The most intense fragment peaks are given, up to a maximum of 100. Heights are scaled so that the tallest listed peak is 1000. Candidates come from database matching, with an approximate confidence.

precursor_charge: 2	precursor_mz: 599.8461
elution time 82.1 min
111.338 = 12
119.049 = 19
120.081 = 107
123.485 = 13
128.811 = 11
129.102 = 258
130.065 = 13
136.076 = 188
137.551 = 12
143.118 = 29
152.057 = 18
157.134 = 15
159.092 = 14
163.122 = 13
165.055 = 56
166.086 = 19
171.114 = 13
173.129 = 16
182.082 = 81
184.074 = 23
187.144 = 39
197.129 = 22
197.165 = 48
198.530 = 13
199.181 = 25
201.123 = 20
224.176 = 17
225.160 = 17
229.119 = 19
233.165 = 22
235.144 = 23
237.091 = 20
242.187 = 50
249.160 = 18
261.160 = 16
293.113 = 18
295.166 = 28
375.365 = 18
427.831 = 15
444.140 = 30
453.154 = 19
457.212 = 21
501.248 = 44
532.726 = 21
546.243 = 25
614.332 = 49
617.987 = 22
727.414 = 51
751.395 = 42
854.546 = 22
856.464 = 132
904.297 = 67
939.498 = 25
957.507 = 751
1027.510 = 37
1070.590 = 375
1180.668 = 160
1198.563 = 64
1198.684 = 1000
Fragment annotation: {"182.082": "y1", "501.248": "y3", "614.332": "y4", "727.414": "y5", "856.464": "y6", "957.507": "y7", "1070.590": "y8", "242.187": "b2", "854.546": "b7", "939.498": "y7-H2O", "224.176": "b2-H2O", "225.160": "b2-NH3", "1198.684": "precursor", "136.076": "immonium Y"}
Best hit: KLTELLRYY
Conf.: 0.99
Modified residues: none
Elemental formula: C57H91N13O15
Calculated monoisotopic mass: 1197.6758 Da
Error: +1.6 ppm
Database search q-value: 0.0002
Taxon: Homo sapiens
Residues whose order the peaks leave open: none

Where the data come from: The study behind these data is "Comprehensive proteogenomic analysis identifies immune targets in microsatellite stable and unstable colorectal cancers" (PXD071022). Sample: Homo sapiens. Sample conditions: material: primary tumor tissue (colon); clinical group: colorectal adenocarcinoma; extract: HLA class I peptides (W6/32 immunoprecipitation). Was there a digestion step? No, the peptides were measured without protease treatment. MS used: Orbitrap Ascend.